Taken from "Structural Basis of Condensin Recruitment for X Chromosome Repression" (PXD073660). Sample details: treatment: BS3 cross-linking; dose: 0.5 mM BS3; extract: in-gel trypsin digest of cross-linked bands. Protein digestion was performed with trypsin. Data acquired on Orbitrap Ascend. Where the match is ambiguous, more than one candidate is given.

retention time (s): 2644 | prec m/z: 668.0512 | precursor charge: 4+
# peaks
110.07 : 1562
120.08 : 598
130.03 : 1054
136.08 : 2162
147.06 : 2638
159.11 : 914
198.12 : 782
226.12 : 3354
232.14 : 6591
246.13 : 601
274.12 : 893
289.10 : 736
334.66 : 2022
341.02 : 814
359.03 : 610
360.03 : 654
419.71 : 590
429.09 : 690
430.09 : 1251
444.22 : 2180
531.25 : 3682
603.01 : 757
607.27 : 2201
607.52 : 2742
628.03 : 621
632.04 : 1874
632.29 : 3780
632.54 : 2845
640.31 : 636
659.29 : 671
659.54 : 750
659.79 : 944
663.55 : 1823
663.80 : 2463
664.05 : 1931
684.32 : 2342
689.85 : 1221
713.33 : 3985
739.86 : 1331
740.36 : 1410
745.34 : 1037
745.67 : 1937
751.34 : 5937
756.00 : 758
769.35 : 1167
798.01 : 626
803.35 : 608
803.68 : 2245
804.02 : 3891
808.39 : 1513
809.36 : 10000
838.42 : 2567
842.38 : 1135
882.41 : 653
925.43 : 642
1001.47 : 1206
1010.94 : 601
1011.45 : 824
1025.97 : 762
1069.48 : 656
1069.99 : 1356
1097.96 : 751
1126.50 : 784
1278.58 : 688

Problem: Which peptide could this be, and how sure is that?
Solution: GSVC[Propionamide]NSSNSFHSLNYYGIHSPDGR
Estimated probability: 90%

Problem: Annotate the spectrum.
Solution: 110.07 = imm(H), 120.08 = imm(F), 136.08 = imm(Y), 226.12 = b3-H2O+, 232.14 = y2+, 246.13 = internal VC[Propionamide]-CO, 274.12 = internal VC[Propionamide], 289.10 = internal C[Propionamide]N, 334.66 = y6++, 419.71 = y8++, 444.22 = y4+, 531.25 = y5+, 607.27 = y21++++, 607.52 = y21++++ iso1, 632.04 = y22++++, 632.29 = y22++++ iso1, 632.54 = y22++++ iso2, 663.55 = precursor-H2O++++, 663.80 = precursor-NH3++++, 664.05 = precursor-NH3++++ iso1, 684.32 = y18+++, 713.33 = y19+++, 739.86 = y13++, 740.36 = y13++ iso1, 751.34 = y20+++, 808.39 = y14++, 809.36 = y21+++, 838.42 = y8+, 842.38 = y22+++, 925.43 = y16++, 1001.47 = y9+, 1025.97 = y18++, 1069.48 = y19++, 1069.99 = y19++ iso1, 1126.50 = y20++, 1278.58 = y11+